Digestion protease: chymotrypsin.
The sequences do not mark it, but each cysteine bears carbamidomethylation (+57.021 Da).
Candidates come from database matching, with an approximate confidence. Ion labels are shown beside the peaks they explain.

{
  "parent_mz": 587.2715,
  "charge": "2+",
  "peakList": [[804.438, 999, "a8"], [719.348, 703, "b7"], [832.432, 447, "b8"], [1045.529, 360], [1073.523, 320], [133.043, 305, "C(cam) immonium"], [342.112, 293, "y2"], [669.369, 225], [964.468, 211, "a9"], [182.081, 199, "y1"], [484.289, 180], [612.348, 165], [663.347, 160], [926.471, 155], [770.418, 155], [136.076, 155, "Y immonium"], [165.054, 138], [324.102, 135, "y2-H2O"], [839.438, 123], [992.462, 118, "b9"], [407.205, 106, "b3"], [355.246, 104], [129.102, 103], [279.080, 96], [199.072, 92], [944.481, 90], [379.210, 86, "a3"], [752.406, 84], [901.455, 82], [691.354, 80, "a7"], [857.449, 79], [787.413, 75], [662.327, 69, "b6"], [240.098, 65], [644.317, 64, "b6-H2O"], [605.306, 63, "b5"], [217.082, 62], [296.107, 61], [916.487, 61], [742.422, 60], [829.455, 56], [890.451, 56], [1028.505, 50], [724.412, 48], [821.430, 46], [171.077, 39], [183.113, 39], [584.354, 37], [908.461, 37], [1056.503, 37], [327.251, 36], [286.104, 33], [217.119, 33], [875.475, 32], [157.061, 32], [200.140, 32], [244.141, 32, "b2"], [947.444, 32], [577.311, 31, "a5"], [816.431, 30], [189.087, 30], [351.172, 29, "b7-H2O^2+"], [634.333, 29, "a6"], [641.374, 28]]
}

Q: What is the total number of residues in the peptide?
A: 10 residues.

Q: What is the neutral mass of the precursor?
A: Applying (m/z − 1.00728) × 2 yields 1172.528 Da.

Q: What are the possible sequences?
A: RSYPTGGLCY [99%]

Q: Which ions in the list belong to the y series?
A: y1 and y2.

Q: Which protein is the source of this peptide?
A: Translocon Sec61/SecY plug domain-containing protein (sec-61.a, O18239), residues 331 to 340.

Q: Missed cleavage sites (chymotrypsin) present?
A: Yes; the enzyme missed 1, after L8.